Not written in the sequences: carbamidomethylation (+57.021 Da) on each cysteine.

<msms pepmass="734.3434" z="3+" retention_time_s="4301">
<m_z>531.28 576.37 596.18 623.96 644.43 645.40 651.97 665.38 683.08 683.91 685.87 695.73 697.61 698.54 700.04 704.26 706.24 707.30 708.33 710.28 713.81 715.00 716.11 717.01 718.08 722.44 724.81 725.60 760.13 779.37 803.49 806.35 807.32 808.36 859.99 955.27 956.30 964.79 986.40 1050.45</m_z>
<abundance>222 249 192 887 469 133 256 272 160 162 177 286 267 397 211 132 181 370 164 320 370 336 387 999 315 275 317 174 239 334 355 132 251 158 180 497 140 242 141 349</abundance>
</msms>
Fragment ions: 531.28 (y5), 644.43 (y6), 807.32 (y7), 1050.45 (y9), 623.96 (y11++), 716.11 (y13++), 760.13 (y14++), 803.49 (y15++), 859.99 (y16++), 596.18 (b5), 683.08 (b6), 955.27 (b9), 576.37 (b11++), 697.61 (b13++), 779.37 (b14++), 964.79 (b18++), 645.40 (y6 M+1), 808.36 (y7 M+1), 956.30 (b9 M+1)
Matches:
1. DGYM[Oxidation]ISSGQPVNEYIDAAVR (90%)
Formula: C94H145N25O34S
Calculated mass: 2200.0106 Da
Explained intensity: 49%
Backbone bonds with an ion: 10 of 19

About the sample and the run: The digest was prepared with trypsin. The experiment used CID for fragmentation. MS2 resolution: low (0.5 m/z tolerance).